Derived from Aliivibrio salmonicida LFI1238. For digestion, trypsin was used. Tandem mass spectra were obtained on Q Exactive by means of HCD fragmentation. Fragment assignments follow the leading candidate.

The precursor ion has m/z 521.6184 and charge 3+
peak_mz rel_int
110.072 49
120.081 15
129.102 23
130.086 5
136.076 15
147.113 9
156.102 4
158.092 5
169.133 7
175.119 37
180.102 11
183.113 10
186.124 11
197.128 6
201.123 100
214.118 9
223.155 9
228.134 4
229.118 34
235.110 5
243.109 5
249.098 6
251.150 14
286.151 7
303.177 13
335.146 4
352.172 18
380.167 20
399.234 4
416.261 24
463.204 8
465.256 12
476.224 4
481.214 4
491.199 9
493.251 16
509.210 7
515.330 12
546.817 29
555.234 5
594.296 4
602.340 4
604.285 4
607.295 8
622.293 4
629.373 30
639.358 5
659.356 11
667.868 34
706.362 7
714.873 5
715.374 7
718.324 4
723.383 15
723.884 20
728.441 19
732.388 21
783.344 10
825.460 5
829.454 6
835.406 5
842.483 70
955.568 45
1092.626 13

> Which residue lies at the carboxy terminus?
R = arginine.

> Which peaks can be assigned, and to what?
175.119 y1 +R, 303.177 y2 +Q, 416.261 y3 +L, 515.330 y4 +V, 629.373 y5 +N, 728.441 y6 +V, 842.483 y7 +N, 955.568 y8 +L, 1092.626 y9 +H, 546.817 y9²⁺, 639.358 y11²⁺ +GQ, 667.868 y12²⁺ +G, 732.388 y13²⁺ +E, 229.118 b2 +VE, 835.406 b8, 158.092 y1-NH3, 286.151 y2-NH3, 399.234 y3-NH3, 825.460 y7-NH3, 659.356 y12-NH3²⁺, 723.383 y13-H2O²⁺, 201.123 a2, 186.124 internal NV-CO, 214.118 internal NV, 223.155 internal HL-CO, 228.134 internal LN, 243.109 internal GGQ, 251.150 internal HL, 380.167 internal GGQH, 493.251 internal QHLN, 110.072 Imm-H, 723.884 y13-H2O²⁺ M+1

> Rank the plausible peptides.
{"VEGGQHLNVNVLQR": "almost certain, 99%"}

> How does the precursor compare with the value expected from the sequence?
Compared with the calculated m/z (521.6181), the error amounts to +0.6 ppm.

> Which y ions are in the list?
y1, y2, y3, y4, y5, y6, y7, y8, y9, y11, y12 and y13.